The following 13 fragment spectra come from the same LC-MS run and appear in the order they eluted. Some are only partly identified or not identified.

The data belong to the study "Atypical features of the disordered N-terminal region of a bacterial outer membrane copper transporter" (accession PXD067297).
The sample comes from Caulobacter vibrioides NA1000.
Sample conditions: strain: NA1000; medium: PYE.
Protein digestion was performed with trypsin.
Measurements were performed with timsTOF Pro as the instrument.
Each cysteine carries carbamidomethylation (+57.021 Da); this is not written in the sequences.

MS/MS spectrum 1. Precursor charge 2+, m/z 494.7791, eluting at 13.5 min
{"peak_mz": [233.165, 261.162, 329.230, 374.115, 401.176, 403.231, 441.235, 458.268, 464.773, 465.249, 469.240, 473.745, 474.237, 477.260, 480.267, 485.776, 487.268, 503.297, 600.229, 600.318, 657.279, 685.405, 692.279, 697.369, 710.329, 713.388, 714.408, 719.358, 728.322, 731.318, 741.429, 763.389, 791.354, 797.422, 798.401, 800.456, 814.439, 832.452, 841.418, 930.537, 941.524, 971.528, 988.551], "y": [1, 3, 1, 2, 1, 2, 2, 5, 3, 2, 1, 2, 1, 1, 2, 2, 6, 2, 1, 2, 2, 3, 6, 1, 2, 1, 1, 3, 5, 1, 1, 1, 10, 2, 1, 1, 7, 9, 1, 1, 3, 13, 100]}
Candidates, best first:
1. RLSENLTR (probable, 90%)
Modifications: none
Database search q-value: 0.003
Fragment matches: 329.230 [a3], 469.240 [b4-NH3], 485.776 [precursor-H2O²⁺], 503.297 [y4], 600.318 [b5], 713.388 [b6], 719.358 [y6], 797.422 [b7-NH3], 814.439 [b7], 832.452 [y7], 988.551 [precursor]

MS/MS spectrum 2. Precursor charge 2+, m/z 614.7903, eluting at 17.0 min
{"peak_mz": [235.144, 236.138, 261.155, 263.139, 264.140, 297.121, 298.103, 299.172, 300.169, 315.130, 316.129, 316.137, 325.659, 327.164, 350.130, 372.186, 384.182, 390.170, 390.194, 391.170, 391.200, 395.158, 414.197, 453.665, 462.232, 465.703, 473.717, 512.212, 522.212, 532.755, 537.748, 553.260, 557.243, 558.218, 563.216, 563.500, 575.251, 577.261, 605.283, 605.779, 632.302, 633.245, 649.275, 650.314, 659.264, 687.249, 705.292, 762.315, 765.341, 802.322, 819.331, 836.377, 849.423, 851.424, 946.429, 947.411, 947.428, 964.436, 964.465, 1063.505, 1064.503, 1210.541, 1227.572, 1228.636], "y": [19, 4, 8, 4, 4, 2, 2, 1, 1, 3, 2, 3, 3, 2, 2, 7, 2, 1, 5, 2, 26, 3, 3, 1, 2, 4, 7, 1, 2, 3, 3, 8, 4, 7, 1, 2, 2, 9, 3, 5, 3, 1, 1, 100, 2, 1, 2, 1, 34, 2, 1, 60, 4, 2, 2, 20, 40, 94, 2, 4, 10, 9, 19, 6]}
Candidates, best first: none found
Part of the spectrum fits: YVQADPYEGGK (2+), giving 261.155 [y3], 263.139 [b2], 391.200 [b3], 462.232 [b4], 553.260 [y5], 577.261 [b5], 650.314 [y6], 765.341 [y7], 836.377 [y8], 964.436 [y9], 1063.505 [y10]

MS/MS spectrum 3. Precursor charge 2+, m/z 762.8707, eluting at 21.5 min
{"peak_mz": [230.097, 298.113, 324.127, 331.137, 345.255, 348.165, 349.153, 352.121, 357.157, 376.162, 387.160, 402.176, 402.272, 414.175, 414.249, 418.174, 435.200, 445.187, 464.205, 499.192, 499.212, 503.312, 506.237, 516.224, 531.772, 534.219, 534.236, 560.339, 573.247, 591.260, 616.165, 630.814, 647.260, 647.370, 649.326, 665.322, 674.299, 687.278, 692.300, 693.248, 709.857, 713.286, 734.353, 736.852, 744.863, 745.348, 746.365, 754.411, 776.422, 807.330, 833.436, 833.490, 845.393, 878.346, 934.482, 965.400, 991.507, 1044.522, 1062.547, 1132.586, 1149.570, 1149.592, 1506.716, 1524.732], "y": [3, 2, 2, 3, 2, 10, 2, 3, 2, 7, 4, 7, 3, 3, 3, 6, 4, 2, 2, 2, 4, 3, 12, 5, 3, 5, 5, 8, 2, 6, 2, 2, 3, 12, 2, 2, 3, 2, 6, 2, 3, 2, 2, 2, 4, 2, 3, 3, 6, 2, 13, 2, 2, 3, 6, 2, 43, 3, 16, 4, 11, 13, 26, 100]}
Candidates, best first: unknown

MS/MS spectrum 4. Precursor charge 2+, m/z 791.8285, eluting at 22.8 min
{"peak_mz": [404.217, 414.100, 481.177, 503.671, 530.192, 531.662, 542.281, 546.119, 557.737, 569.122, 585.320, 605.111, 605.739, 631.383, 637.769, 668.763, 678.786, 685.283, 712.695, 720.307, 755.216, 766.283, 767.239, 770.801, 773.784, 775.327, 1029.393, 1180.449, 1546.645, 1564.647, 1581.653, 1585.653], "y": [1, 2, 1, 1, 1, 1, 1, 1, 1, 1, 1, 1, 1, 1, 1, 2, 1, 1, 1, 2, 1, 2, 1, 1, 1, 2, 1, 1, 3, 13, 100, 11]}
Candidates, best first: no confident match

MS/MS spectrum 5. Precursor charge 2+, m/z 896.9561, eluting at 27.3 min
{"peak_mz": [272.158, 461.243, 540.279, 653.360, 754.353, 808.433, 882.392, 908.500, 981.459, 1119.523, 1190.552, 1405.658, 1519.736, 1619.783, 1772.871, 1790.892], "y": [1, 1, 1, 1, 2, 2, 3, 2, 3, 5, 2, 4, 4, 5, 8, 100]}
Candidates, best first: not identified

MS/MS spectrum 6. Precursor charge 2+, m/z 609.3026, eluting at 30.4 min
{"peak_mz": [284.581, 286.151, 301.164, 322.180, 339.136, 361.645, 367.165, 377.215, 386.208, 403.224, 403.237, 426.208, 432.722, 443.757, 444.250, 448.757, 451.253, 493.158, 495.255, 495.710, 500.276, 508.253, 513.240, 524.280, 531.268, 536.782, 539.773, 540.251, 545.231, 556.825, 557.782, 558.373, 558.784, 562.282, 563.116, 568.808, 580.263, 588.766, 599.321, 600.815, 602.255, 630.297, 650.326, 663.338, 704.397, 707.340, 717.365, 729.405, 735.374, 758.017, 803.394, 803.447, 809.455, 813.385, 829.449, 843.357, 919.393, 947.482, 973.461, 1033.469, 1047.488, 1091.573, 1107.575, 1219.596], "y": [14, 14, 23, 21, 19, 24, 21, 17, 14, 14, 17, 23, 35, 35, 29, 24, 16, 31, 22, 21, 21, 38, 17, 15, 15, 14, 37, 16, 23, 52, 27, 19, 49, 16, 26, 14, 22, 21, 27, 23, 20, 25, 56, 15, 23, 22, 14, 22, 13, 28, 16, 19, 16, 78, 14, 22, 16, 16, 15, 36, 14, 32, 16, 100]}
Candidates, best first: no reliable match

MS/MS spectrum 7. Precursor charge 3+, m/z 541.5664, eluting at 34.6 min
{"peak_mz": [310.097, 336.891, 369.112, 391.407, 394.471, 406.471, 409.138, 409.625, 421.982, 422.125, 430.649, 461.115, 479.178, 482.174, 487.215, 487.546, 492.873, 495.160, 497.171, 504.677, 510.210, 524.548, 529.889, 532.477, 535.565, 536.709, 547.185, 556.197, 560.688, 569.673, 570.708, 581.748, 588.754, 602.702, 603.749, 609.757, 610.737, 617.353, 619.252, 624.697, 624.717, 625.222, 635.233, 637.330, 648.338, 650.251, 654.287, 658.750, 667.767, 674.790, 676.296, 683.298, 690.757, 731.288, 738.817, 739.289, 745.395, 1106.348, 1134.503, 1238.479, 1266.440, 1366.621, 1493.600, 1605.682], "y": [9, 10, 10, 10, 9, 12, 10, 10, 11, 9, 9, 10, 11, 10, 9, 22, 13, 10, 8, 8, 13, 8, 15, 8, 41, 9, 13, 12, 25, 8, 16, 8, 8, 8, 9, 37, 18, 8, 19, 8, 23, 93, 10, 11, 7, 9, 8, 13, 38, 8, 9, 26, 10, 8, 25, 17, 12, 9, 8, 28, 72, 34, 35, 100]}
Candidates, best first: unassigned

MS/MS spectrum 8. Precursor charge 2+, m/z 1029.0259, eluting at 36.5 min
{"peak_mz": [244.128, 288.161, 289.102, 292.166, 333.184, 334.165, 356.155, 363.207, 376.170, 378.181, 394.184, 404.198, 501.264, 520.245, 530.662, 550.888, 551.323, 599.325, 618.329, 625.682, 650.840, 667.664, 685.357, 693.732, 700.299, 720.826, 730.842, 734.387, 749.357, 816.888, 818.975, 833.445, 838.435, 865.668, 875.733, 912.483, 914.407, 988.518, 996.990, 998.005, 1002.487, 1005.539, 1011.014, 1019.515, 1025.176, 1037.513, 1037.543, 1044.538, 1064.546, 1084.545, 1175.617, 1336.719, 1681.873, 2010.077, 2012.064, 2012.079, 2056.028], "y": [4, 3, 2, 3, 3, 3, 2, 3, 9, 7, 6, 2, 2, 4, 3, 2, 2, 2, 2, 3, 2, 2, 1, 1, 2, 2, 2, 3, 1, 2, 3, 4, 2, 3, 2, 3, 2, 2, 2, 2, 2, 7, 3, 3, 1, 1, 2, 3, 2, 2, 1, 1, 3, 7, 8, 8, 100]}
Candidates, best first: not identified

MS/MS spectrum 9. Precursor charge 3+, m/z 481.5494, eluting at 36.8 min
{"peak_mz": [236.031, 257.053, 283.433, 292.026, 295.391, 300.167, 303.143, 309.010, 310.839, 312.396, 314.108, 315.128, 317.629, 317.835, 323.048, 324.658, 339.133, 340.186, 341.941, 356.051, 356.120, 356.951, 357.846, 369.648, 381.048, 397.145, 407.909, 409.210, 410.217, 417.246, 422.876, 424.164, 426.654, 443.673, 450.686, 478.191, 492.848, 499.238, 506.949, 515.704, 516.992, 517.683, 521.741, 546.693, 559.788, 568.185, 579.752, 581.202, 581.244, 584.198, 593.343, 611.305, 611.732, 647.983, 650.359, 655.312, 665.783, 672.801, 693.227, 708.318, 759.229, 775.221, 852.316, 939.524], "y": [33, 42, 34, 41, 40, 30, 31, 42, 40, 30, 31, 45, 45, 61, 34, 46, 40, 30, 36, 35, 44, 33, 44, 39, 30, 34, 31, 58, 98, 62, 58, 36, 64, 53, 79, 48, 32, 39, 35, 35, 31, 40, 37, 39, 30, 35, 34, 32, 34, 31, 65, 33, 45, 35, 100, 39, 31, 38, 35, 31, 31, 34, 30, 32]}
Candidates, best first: no reliable match

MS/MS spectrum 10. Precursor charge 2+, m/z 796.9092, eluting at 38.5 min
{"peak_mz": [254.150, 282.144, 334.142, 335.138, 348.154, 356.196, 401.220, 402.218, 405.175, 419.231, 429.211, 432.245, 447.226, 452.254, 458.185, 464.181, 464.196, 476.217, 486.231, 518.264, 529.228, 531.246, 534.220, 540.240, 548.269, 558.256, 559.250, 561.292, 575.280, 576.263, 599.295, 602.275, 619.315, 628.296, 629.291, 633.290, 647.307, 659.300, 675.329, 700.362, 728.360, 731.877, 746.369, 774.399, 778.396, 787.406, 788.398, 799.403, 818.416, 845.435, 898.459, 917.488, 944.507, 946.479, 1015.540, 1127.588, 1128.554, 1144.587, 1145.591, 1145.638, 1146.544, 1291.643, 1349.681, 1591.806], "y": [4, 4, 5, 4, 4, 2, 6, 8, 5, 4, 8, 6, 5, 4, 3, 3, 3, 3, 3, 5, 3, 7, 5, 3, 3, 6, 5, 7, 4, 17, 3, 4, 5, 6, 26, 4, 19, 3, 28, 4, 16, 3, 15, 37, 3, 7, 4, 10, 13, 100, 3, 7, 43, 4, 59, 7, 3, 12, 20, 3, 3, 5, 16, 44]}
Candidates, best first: none found
Part of the spectrum fits: EIGFEAVAVNEDVAK (2+), giving 432.245 [y4], 447.226 [b4], 561.292 [y5], 576.263 [b5], 647.307 [b6], 675.329 [y6], 746.369 [b7], 774.399 [y7], 845.435 [y8], 944.507 [y9], 1015.540 [y10], 1144.587 [y11]

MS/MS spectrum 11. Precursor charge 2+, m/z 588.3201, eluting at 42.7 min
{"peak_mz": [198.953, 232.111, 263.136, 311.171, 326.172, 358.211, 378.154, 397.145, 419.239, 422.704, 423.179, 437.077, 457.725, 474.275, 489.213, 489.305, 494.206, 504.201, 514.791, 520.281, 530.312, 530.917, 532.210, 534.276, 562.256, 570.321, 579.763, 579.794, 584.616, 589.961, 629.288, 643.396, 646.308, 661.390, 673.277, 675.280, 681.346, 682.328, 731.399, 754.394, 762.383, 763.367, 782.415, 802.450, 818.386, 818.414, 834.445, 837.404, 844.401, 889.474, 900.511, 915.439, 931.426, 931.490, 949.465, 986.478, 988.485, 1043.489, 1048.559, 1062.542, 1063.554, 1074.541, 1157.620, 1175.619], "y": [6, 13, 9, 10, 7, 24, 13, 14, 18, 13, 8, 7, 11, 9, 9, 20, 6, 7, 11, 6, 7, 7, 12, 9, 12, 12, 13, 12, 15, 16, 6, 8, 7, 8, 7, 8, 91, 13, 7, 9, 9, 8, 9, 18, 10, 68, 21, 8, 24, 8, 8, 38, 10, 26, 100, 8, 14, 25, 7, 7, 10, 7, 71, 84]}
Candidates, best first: unassigned

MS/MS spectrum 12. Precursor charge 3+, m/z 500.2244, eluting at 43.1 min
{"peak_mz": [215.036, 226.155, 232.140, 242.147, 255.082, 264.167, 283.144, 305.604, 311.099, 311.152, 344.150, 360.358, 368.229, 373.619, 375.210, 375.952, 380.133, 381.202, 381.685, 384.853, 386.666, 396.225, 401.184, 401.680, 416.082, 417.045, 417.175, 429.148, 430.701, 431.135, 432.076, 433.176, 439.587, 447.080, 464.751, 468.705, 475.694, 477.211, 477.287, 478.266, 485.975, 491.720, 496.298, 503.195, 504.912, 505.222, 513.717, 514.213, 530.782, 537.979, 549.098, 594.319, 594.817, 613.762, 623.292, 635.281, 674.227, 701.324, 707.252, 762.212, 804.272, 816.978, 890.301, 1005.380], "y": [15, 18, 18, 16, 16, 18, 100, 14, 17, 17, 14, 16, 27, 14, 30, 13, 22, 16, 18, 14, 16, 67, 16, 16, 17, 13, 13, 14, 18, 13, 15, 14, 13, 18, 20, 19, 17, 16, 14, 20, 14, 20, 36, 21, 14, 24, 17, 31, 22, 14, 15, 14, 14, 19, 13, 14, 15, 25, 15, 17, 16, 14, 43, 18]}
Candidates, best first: not identified

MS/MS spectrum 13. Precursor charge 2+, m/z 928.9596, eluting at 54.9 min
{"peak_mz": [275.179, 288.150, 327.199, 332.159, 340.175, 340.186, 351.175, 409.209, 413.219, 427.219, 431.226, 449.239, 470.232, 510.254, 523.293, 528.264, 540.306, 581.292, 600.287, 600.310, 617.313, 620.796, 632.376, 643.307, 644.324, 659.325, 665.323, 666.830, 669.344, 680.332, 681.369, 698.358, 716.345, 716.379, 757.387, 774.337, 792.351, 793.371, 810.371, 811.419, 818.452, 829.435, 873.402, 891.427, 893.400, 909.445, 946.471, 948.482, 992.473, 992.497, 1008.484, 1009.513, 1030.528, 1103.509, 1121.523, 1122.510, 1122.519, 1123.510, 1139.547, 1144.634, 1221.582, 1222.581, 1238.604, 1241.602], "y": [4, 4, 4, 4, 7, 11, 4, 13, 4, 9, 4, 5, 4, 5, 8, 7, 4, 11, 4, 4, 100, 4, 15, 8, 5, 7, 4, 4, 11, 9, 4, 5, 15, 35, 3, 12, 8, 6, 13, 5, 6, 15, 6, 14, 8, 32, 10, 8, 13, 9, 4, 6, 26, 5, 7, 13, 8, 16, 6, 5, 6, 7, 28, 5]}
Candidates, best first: no confident match